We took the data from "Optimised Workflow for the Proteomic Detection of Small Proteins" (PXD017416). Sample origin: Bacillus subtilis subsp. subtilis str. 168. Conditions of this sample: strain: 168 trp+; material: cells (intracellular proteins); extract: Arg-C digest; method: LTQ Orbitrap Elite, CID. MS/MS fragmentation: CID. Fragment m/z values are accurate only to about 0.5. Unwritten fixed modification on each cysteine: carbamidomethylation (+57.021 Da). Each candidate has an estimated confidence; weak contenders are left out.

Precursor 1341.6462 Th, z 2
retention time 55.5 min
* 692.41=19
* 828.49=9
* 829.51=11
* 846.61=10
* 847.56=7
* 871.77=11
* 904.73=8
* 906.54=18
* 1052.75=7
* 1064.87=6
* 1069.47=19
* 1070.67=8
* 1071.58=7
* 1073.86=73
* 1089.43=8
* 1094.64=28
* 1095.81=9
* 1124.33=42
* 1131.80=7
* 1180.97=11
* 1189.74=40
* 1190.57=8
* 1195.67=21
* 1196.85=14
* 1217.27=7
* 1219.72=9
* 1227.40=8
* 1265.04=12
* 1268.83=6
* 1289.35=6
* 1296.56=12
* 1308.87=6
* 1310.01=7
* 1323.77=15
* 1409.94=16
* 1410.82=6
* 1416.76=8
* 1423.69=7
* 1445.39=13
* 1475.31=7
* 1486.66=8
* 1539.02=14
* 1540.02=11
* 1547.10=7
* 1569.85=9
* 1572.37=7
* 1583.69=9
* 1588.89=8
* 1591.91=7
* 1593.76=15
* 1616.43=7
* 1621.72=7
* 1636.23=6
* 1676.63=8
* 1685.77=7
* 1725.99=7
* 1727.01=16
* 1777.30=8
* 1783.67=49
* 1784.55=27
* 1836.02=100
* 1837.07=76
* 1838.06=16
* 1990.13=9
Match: SYAITPNVPEAETLTGMTISSLDDR at M+1
Chance of being right: 0.90
Also possible: nothing close
PTMs: none
Formula: C114H185N29O43S
Theoretical neutral mass: 2680.2902 Da
Cleavages seen: 11 of 24
Precursor neutral mass: 2681.278 Da (M+1 peak)
Order not fixed by the main ion series: S1-A3, P6-V8, P9-A11, G16-M17, T18-I19, S20-R25
Marked peaks: y17 1836.02, y17 M+1 1837.07, y20^2 1073.86, y21^2 1124.33, y10 1094.64, y11 1195.67, y6 692.41, y8 906.54, y13 1409.94, y14 1539.02, y11 M+1 1196.85, y14 M+1 1540.02, y22^2 1180.97, b8-17 829.51, b8 846.61, y10 M+1 1095.81, b15-18 1569.85, b19 1990.13, b8-18 828.49, y15-18 1591.91, b8 M+1 847.56, y13 M+1 1410.82, y12 1308.87